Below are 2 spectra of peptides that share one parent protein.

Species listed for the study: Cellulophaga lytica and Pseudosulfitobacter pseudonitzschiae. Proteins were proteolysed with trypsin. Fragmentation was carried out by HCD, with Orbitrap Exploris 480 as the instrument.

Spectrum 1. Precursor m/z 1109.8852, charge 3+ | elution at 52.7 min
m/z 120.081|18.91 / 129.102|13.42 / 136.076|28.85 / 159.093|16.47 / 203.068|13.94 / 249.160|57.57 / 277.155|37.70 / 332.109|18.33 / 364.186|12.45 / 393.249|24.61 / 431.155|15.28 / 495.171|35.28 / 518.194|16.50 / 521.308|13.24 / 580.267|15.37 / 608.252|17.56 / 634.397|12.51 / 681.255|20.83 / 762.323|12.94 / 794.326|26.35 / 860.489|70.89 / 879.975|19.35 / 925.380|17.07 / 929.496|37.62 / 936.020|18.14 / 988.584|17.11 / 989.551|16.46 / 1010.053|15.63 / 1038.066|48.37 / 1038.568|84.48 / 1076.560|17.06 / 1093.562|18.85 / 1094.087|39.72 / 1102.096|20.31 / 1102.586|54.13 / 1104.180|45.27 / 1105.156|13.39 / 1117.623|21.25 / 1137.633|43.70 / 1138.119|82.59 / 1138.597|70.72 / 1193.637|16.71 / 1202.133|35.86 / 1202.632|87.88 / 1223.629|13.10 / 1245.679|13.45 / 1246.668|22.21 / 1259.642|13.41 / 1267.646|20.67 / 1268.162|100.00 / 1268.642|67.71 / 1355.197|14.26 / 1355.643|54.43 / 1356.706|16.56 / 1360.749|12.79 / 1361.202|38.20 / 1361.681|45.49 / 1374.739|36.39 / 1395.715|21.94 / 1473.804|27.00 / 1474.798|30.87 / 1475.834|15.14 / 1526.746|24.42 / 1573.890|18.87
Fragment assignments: {"393.249": "y3", "521.308": "y4", "634.397": "y5", "860.489": "y7", "988.584": "y8", "1117.623": "y9", "1245.679": "y10", "1374.739": "y11", "1473.804": "y12", "936.020": "y16^2", "1038.066": "y18^2", "1102.096": "y19^2", "1137.633": "y20^2", "1202.133": "y21^2", "1267.646": "y22^2", "277.155": "b2", "364.186": "b3", "608.252": "b5", "794.326": "b6", "925.380": "b7", "129.102": "y1-H2O", "1356.706": "y11-H2O", "1093.562": "y19-NH3^2", "1193.637": "y21-NH3^2", "249.160": "a2", "332.109": "int(SDE)", "431.155": "int(DEW)", "495.171": "int(YSDE)", "120.081": "imm(F)", "136.076": "imm(Y)", "159.093": "imm(W)", "1038.568": "y18^2+i", "1202.632": "y21^2+i", "1474.798": "y12+i"}
Leading candidate: IYSDEWMEAQGFLNAVVEQEKPEIQFVK (0.99)

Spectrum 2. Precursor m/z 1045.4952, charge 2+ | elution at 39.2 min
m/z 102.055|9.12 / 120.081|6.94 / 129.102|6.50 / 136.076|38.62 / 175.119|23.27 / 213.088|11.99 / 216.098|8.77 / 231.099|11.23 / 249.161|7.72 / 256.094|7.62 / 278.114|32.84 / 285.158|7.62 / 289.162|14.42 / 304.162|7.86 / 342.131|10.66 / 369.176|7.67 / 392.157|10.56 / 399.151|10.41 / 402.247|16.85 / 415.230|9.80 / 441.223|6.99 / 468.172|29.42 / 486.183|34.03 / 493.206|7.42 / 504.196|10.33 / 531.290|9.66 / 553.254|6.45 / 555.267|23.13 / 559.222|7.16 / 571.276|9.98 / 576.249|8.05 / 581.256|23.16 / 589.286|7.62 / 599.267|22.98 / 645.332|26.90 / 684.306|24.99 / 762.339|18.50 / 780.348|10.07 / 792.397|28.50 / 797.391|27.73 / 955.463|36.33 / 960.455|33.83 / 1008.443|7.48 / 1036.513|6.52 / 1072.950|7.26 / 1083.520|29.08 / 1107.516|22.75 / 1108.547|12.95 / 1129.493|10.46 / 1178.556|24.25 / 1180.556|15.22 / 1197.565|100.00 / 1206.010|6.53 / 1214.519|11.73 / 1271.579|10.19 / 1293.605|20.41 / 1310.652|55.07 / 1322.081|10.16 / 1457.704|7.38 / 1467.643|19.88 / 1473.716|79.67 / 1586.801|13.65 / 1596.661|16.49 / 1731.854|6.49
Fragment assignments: {"175.119": "y1", "289.162": "y2", "402.247": "y3", "531.290": "y4", "645.332": "y5", "792.397": "y6", "955.463": "y7", "1083.520": "y8", "1197.565": "y9", "1310.652": "y10", "1473.716": "y11", "1586.801": "y12", "231.099": "b2", "504.196": "b5", "780.348": "b7", "213.088": "b2-H2O", "342.131": "b3-H2O", "399.151": "b4-H2O", "486.183": "b5-H2O", "599.267": "b6-H2O", "762.339": "b7-H2O", "102.055": "a1", "120.081": "imm(F)", "136.076": "imm(Y)"}
Leading candidate: ETEGSIYINQYFNELNR (0.99)

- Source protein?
  Cysteine synthase (Celly_2721, F0RAH5, Cellulophaga lytica).

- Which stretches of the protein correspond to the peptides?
  ETEGSIYINQYFNELNR (142-158), IYSDEWMEAQGFLNAVVEQEKPEIQFVK (319-346).

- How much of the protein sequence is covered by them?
  The peptides include 45 of the 346 residues of the protein (13%).